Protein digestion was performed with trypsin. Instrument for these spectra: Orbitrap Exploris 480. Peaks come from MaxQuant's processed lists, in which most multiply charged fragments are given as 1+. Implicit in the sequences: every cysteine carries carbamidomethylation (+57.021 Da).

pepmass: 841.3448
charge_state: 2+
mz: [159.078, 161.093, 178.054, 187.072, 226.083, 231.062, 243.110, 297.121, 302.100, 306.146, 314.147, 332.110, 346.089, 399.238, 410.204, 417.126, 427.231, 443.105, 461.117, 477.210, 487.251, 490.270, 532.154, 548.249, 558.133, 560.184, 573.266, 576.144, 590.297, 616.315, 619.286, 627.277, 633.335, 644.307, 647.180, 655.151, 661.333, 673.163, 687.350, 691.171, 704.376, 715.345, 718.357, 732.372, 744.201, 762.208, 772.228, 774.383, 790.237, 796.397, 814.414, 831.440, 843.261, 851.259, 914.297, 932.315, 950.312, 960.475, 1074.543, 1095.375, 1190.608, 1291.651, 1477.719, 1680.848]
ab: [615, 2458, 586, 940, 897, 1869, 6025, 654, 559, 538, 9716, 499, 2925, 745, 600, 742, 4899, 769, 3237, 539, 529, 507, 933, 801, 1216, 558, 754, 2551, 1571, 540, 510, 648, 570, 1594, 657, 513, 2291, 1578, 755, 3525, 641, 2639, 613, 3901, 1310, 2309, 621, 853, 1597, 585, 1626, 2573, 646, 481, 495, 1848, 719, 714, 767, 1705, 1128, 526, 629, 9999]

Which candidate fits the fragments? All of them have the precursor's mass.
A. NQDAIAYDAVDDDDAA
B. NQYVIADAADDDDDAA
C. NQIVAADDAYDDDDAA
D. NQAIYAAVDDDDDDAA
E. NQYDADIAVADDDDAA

Answer: D
Matched b and y fragment ions: 2 for A, 2 for B, 2 for C, 9 for D and 2 for E.

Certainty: almost certain, 99%
Explained peaks: 159.078 = internal DA-CO; 161.093 = y2; 187.072 = internal DA; 226.083 = b2-NH3; 231.062 = internal DD; 243.110 = b2; 297.121 = b3-NH3; 302.100 = internal DDA; 306.146 = internal YAA; 314.147 = b3; 346.089 = internal DDD; 399.238 = a4; 410.204 = b4-NH3; 417.126 = internal DDDA; 427.231 = b4; 461.117 = internal DDDD; 573.266 = b5-NH3; 590.297 = b5; 633.335 = a6; 644.307 = b6-NH3; 661.333 = b6; 704.376 = a7; 715.345 = b7-NH3; 732.372 = b7; 814.414 = b8-NH3; 831.440 = b8; 851.259 = y8; 932.315 = y9-H2O